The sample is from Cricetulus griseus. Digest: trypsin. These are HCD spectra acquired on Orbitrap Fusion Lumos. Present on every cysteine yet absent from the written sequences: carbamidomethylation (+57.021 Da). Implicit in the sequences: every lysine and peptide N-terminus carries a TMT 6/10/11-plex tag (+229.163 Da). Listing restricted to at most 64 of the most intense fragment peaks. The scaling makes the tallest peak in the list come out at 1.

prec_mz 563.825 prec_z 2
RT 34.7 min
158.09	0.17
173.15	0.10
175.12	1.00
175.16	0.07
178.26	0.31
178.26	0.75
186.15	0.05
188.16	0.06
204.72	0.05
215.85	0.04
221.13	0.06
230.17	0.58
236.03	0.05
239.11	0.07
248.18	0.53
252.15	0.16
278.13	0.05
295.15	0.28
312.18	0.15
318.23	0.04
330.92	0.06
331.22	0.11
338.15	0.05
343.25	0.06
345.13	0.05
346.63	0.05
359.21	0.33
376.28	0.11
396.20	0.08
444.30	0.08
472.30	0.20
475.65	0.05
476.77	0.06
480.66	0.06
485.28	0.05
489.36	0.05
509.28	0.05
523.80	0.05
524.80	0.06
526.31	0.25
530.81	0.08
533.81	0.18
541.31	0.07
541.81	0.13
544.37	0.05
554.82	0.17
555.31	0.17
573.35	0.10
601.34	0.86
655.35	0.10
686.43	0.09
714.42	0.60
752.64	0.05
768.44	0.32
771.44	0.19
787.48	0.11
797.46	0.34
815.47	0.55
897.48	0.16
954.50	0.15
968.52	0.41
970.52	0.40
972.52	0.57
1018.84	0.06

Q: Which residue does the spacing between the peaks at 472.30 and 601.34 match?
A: Observed difference: 129.04. Matching residue: glutamate (E). Residue mass: 129.04.

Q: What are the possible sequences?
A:
  EIELTHR [almost certain]

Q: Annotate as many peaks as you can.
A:
y1: 175.12
b3: 601.34
b4: 714.42
tag ion: 230.17
b5: 815.47
b5-H2O: 797.46
b1: 359.21
y6: 768.44
y2-NH3: 295.15
y4: 526.31
b2: 472.30
y1-NH3: 158.09
p-H2O^2: 554.82
p-NH3^2: 555.31
y2: 312.18
a1: 331.22
a5: 787.48
y5: 655.35
a3: 573.35
a4: 686.43
y3-NH3: 396.20
a2: 444.30
internal-TH: 239.11
b6^2: 476.77
y4-NH3: 509.28

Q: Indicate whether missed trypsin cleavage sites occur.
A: The peptide contains none.

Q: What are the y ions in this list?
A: y1, y2, y4, y5 and y6.

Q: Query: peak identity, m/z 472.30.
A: Ion: b2. m/z: 472.30. Corresponds to the first 2 residues (EI), charge 1+.